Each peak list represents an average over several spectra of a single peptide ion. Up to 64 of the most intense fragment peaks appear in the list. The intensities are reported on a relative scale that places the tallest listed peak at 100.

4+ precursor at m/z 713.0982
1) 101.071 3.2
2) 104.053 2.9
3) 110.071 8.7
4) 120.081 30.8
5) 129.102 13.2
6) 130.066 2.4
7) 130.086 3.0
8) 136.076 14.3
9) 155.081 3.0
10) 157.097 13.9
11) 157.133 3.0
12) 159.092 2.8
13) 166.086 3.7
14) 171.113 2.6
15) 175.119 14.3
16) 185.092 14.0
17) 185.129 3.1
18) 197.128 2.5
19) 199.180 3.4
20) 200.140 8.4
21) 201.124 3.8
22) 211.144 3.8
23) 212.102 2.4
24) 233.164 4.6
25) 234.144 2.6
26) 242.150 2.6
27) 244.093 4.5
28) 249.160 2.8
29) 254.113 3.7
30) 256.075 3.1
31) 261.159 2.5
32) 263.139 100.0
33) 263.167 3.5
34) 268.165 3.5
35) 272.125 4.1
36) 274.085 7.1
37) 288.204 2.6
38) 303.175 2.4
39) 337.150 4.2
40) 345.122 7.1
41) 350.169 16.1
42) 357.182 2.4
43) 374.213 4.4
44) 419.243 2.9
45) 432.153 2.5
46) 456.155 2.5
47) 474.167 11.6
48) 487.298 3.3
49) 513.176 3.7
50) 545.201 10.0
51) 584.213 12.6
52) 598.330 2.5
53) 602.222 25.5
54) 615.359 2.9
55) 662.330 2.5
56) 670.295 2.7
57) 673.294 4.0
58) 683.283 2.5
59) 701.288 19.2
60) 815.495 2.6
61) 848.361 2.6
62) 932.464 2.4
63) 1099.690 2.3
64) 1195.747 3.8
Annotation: 175.119 y(1) +R | 303.175 y(2) +Q | 374.213 y(3) +A | 487.298 y(4) +L | 615.359 y(5) +Q | 357.182 y(3)-NH3 | 598.330 y(5)-NH3 | 337.150 b(3)-NH3 | 670.295 b(5)-NH3 | 101.071 a(1) | 120.081 immonium F | 159.092 immonium W
Assignment: QPQWFILDLLTC[Carbamidomethyl]TSENC[Carbamidomethyl]QQLAQR
Reliability: uncertain, 60%

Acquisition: This one is from Escherichia coli. Fragmented using HCD.